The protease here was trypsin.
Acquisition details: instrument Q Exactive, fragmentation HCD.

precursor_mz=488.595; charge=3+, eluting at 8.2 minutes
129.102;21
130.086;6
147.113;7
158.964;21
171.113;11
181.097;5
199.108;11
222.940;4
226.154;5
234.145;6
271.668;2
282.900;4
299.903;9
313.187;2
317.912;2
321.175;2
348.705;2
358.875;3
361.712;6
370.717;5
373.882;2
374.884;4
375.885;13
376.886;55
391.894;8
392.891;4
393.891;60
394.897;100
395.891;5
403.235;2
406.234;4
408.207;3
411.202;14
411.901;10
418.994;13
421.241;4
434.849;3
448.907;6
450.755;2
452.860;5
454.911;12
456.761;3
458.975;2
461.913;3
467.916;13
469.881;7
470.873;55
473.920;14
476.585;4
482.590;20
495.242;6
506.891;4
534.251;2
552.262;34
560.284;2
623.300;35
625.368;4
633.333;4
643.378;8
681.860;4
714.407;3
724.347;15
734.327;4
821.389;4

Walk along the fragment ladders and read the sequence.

For precursor m/z 488.595 and charge 3+: neutral mass 1462.763 Da.

y ions in order from the C-terminus, measured from water plus a proton (19.018):
y1 147.113: +128.095 = K
y2 234.145: +87.032 = S
y3 321.175: +87.030 = S
y4 408.207: +87.032 = S
y5 495.242: +87.035 = S
y6 552.262: +57.020 = G
y7 623.300: +71.038 = A
y8 724.347: +101.047 = T
y9 821.389: +97.042 = P
Whole peptide (MH+) minus the last y ion: 642.38 = unidentified residues

b series (read from the N-terminus; start 1.007, a proton):
b2 199.108: +198.101 = a gap, perhaps P + T
b ion 643.378: +444.270 = unidentified residues

Putting the steps together: (198.101 Da)(444.270 Da)PTAGSSSSK. This is not a full sequence.

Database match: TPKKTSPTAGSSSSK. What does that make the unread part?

198.101 = TP (calculated 198.100)
444.270 = KKTS (calculated 444.270)
Total: 1462.763 Da calculated, 1462.763 Da from the precursor.

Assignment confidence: almost certain
Fragment annotation: 147.113 y1, 234.145 y2, 321.175 y3, 408.207 y4, 495.242 y5, 552.262 y6, 623.300 y7, 724.347 y8, 821.389 y9, 411.202 y9(2+), 633.333 y13(2+), 681.860 y14(2+), 454.911 y14(3+), 199.108 b2, 643.378 b6, 370.717 b7(2+), 421.241 b8(2+), 456.761 b9(2+), 129.102 y1-H2O, 130.086 y1-NH3, 534.251 y6-H2O, 560.284 y12-H2O(2+), 181.097 b2-H2O, 625.368 b6-H2O, 313.187 b6-H2O(2+), 361.712 b7-H2O(2+), 171.113 a2, 482.590 precursor-H2O(3+)